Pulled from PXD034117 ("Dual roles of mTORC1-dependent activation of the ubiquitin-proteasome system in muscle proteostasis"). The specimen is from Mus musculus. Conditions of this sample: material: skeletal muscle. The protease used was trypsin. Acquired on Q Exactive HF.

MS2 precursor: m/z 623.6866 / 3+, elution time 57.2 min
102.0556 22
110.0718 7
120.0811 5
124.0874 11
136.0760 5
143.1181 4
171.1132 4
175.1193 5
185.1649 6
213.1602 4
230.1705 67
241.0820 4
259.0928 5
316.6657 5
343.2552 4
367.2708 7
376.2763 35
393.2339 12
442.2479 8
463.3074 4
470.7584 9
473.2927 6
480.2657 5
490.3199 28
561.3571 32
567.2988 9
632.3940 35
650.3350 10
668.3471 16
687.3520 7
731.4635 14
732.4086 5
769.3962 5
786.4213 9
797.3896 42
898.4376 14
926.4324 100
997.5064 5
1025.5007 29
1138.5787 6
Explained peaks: y1 (376.2763), y2 (490.3199), y3 (561.3571), y4 (632.3940), y5 (731.4635), b1 (393.2339), b2 (480.2657), b3 (567.2988), b4 (668.3471), b5 (797.3896), b6 (926.4324), b7 (1025.5007), b8 (1138.5787), y2-NH3 (473.2927), b4-H2O (650.3350), a5 (769.3962), a6 (898.4376), a7 (997.5064), internal VA-CO (143.1181), internal VA (171.1132), internal VL-CO (185.1649), internal VL (213.1602), internal EE-H2O (241.0820), internal EE (259.0928), immonium E (102.0556), immonium Y (136.0760), cleaved tag (230.1705)
Ranked matches: {"(+229.16)-YSSTEEVLVAANK(+229.16)": "99%"}
Chemical formula: C77[13C]8H139N17[15N]2O27; Precursor error: +4.4 ppm; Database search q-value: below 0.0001; Protein: Integrin alpha-1 (Itga1, Q3V3R4); Protein positions: 227-239; Organism: Mus musculus; Residues the ladder does not order: none